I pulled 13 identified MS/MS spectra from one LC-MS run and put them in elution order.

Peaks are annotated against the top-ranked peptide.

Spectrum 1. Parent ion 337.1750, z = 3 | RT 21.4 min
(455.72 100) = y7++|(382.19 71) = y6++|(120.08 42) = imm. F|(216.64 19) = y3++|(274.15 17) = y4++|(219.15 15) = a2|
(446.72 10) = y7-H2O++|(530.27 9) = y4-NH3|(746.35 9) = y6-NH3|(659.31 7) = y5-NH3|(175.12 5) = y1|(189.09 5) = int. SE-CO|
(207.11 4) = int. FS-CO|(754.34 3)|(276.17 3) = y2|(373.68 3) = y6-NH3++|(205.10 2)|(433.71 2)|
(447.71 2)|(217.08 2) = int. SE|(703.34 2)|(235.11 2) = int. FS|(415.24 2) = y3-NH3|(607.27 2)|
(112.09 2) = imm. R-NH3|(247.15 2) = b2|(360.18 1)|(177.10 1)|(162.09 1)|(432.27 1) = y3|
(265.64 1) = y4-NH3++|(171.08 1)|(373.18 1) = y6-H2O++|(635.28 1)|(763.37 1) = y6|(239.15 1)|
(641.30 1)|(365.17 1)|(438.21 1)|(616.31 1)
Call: VFSEDRTR
Confidence: very high, 99%
Close rivals: none
Source protein: RAC-gamma serine/threonine-protein kinase (AKT3, Q9Y243); Protein positions: 242-249; Organism: Homo sapiens; Neutral mass: 1008.503 Da; Order not shown by the fragments: S3-E4

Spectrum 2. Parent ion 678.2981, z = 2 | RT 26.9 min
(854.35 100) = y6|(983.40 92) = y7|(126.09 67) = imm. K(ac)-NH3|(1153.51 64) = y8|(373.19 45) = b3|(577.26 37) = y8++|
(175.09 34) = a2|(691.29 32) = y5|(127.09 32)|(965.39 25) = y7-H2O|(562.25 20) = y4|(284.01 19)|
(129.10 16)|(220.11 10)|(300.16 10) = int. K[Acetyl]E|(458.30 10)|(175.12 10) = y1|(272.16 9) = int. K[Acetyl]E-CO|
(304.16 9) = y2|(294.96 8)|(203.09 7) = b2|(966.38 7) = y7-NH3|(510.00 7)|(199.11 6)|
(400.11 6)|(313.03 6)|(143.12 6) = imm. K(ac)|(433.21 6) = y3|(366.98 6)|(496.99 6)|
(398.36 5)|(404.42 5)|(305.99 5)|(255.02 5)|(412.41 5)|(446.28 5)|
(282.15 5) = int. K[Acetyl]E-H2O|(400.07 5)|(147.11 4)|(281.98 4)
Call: AMK[Acetyl]EYEEEER
Confidence: very high, 98%
Close rivals: none
Source protein: Hsp90 co-chaperone Cdc37 (CDC37, Q16543); Protein positions: 274-283; Organism: Homo sapiens; Neutral mass: 1354.582 Da; Order not shown by the fragments: A1-M2

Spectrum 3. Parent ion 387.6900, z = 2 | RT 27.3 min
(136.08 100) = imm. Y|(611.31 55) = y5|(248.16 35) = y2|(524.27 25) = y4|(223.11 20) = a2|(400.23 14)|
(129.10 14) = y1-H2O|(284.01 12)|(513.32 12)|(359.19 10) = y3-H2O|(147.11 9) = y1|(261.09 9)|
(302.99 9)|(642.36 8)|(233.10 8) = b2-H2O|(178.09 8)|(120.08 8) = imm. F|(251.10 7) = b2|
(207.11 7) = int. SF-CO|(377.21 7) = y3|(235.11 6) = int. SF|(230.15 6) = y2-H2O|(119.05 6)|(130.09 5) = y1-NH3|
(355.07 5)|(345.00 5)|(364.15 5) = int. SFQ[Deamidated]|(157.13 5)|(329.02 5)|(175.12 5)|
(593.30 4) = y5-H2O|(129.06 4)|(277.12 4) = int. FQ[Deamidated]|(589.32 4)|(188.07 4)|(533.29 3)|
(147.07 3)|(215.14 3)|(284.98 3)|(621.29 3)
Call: YSFQ[Deamidated]TK
Confidence: very high, 99%
Close rivals: none
Source protein: RAC-gamma serine/threonine-protein kinase (AKT3, Q9Y243); Protein positions: 213-218; Organism: Homo sapiens; Neutral mass: 773.365 Da; Order not shown by the fragments: none

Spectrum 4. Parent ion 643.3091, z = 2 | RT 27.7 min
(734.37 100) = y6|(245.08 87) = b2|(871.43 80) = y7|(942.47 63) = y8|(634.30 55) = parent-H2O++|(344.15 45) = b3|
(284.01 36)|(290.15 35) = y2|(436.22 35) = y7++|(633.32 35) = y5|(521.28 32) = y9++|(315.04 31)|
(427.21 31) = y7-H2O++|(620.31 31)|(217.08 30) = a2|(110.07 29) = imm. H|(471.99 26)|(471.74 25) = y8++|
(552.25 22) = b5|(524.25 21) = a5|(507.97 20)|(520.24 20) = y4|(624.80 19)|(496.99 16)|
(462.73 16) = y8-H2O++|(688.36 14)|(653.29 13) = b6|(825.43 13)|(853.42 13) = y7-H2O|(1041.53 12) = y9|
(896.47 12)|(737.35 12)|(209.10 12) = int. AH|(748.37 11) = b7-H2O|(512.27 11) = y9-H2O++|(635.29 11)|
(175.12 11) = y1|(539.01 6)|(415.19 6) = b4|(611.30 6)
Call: DEVAHTLTEN[Deamidated]R
Confidence: very high, 99%
Close rivals: none
Source protein: RAC-alpha serine/threonine-protein kinase (AKT1, P31749); Protein positions: 190-200; Organism: Homo sapiens; Neutral mass: 1284.604 Da; Order not shown by the fragments: D1-E2, T8-E9

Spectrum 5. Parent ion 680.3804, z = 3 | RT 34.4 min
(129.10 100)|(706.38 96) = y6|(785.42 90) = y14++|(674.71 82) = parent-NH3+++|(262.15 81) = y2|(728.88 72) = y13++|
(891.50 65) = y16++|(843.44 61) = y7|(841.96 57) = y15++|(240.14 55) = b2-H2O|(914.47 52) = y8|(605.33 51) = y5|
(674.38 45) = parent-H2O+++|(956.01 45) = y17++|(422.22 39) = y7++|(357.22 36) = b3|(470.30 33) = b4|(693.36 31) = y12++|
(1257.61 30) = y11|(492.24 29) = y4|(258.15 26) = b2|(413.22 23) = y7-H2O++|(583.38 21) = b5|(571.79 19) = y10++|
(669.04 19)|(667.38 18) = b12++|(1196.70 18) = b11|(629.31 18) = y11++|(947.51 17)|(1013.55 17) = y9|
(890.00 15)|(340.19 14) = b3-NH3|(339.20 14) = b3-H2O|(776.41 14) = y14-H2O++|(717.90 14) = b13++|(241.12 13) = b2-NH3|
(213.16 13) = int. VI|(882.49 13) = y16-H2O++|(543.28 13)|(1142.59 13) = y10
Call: KEVIIAKDEVAHTLTESR
Confidence: very high, 99%
Close rivals: none
Source protein: RAC-gamma serine/threonine-protein kinase (AKT3, Q9Y243); Protein positions: 181-198; Organism: Homo sapiens; Neutral mass: 2038.119 Da; Order not shown by the fragments: T15-E16, S17-R18

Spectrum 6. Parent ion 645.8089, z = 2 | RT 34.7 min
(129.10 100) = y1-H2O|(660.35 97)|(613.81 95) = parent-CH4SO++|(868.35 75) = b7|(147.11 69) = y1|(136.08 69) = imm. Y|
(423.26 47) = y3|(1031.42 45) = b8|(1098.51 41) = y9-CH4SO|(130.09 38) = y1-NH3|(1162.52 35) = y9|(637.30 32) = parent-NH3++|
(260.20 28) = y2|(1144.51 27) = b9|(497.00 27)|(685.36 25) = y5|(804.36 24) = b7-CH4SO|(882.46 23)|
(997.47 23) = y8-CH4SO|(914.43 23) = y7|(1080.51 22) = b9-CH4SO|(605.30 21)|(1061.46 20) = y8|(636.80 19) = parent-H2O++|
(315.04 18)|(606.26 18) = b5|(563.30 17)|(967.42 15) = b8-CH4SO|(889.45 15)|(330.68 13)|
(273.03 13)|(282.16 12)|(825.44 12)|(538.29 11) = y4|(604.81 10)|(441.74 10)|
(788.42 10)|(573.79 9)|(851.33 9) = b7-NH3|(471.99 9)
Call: KTM[Oxidation]NDFDYLK
Confidence: very high, 99%
Close rivals: none
Source protein: RAC-gamma serine/threonine-protein kinase (AKT3, Q9Y243); Protein positions: 143-152; Organism: Homo sapiens; Neutral mass: 1289.603 Da; Order not shown by the fragments: N4-D5

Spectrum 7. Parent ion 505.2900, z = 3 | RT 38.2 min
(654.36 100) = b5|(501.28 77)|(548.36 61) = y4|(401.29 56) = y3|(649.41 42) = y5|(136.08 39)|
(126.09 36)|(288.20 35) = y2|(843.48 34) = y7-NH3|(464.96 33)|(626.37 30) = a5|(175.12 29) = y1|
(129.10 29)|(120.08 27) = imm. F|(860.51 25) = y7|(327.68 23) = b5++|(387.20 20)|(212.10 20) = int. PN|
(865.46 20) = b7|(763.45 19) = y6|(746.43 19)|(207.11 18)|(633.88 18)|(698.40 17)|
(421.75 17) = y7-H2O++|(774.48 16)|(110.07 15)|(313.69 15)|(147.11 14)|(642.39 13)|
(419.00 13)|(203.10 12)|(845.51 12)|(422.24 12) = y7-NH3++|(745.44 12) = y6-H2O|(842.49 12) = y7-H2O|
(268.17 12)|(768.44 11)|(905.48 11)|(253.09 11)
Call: [Acetyl]-TERPKPNTFIIR
Confidence: high, 85%
Close rivals: TERPK[Acetyl]PNTFIIR (very low, 15%)
The doubt is over which residue is modified.
Source protein: RAC-gamma serine/threonine-protein kinase (AKT3, Q9Y243); Protein positions: 64-75; Organism: Homo sapiens; Neutral mass: 1512.848 Da; Order not shown by the fragments: T1-K5

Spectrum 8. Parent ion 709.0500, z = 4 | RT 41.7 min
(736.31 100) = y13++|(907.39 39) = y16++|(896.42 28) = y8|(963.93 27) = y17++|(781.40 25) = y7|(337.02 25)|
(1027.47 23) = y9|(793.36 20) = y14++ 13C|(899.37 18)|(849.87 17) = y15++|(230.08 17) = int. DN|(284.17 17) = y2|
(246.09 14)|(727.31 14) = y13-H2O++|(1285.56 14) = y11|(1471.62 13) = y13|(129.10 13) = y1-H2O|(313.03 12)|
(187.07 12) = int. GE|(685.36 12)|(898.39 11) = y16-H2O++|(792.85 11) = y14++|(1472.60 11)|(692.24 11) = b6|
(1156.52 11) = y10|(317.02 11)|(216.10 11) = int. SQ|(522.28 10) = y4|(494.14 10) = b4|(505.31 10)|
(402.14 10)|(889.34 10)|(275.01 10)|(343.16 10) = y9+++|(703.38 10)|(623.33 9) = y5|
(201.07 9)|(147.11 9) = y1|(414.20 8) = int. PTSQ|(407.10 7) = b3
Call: MN[Deamidated]C[Carbamidomethyl]SPTSQIDNIGEEEMDASTTHHK
Confidence: high, 95%
Close rivals: none
Source protein: RAC-gamma serine/threonine-protein kinase (AKT3, Q9Y243); Protein positions: 117-141; Organism: Homo sapiens; Neutral mass: 2832.171 Da; Order not shown by the fragments: M1-C3, P5-T6, S7-Q8, G13-E14, A19-S20, T22-H23

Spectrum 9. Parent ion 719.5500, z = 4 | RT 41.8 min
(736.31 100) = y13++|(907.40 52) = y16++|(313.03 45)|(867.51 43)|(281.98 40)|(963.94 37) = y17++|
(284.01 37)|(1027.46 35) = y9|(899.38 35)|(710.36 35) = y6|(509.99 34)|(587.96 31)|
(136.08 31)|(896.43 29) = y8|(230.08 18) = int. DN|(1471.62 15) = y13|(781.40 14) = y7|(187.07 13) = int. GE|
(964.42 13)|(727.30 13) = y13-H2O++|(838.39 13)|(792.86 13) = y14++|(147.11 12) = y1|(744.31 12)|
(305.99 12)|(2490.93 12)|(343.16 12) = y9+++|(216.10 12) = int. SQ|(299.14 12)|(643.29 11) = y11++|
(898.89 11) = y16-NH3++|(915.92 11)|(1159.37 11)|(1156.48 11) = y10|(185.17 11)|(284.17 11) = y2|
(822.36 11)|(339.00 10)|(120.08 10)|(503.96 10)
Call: [Carbamyl]-MNC[Carbamidomethyl]SPTSQIDNIGEEEMDASTTHHK
Confidence: high, 90%
Close rivals: none
Source protein: RAC-gamma serine/threonine-protein kinase (AKT3, Q9Y243); Protein positions: 117-141; Organism: Homo sapiens; Neutral mass: 2874.171 Da; Order not shown by the fragments: M1-Q8, D10-N11, G13-E14, S20-H23

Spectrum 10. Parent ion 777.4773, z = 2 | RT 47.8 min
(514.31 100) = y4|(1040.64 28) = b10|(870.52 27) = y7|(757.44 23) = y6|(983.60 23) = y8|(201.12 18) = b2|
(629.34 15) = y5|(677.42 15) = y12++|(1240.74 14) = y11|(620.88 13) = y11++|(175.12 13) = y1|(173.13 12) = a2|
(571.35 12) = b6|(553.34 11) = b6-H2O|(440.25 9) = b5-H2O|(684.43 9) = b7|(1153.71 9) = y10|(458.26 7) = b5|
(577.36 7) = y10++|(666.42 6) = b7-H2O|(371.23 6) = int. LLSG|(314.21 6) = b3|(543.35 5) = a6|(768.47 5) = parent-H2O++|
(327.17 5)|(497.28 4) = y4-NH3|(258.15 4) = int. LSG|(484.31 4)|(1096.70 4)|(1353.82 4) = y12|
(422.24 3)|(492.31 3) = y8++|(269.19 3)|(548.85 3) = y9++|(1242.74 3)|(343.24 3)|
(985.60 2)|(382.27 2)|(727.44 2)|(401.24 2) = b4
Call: SLLSGLLIKDPNKR
Confidence: very high, 99%
Close rivals: none
Source protein: RAC-gamma serine/threonine-protein kinase (AKT3, Q9Y243); Protein positions: 375-388; Organism: Homo sapiens; Neutral mass: 1552.940 Da; Order not shown by the fragments: S1-L2, P11-K13

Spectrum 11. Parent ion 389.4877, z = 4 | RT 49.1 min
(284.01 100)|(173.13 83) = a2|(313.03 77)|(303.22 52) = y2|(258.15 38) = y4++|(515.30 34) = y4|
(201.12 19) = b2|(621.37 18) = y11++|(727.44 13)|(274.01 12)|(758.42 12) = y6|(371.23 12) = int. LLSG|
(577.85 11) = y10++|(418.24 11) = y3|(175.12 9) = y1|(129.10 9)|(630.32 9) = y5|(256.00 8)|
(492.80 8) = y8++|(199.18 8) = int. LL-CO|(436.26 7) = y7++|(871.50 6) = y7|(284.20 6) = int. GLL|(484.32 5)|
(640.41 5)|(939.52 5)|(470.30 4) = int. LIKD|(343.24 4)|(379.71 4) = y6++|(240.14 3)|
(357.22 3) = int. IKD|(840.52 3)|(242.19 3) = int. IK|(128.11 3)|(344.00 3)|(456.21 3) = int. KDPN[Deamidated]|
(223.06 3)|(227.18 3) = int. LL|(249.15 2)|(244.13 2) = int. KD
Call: SLLSGLLIKDPN[Deamidated]KR
Confidence: very high, 99%
Close rivals: none
Source protein: RAC-gamma serine/threonine-protein kinase (AKT3, Q9Y243); Protein positions: 375-388; Organism: Homo sapiens; Neutral mass: 1553.922 Da; Order not shown by the fragments: S1-L2, G5-L6

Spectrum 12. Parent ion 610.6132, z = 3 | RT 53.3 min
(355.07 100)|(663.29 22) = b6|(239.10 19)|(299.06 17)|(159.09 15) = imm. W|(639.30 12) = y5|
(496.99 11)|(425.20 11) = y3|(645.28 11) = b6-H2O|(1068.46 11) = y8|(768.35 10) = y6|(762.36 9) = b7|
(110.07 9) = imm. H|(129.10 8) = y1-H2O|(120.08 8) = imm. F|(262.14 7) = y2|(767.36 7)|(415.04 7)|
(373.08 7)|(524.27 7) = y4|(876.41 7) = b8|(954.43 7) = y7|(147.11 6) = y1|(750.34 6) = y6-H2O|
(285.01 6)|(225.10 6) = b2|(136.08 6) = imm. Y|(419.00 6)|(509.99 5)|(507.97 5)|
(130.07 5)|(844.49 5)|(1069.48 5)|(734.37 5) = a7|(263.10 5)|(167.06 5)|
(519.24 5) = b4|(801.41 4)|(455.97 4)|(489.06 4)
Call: HSFFSGVNWQ[Deamidated]DVYDK
Confidence: high, 95%
Close rivals: none
Source protein: RAC-gamma serine/threonine-protein kinase (AKT3, Q9Y243); Protein positions: 402-416; Organism: Homo sapiens; Neutral mass: 1828.818 Da; Order not shown by the fragments: H1-S2, S5-G6

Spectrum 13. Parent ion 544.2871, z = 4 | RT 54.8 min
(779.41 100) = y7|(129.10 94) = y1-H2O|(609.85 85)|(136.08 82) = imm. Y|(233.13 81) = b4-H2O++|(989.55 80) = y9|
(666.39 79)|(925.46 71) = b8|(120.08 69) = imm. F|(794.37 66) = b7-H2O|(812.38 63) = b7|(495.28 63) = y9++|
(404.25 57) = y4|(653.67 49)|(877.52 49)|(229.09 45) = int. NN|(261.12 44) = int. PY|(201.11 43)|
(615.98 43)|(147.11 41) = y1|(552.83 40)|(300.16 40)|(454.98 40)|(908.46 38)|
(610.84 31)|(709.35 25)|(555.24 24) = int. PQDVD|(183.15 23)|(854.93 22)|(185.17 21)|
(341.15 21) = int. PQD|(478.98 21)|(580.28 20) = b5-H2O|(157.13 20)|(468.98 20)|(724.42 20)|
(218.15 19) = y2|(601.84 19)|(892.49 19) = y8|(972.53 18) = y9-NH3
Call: EKPQDVDLPYPLNNFSVAK
Confidence: high, 90%
Close rivals: none
Source protein: RAC-gamma serine/threonine-protein kinase (AKT3, Q9Y243); Protein positions: 40-58; Organism: Homo sapiens; Neutral mass: 2173.119 Da; Order not shown by the fragments: E1-D7, P9-Y10, N13-F15, S16-V17

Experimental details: Sample: Homo sapiens. Enzymatic digestion was performed using trypsin. Fragmentation | HCD.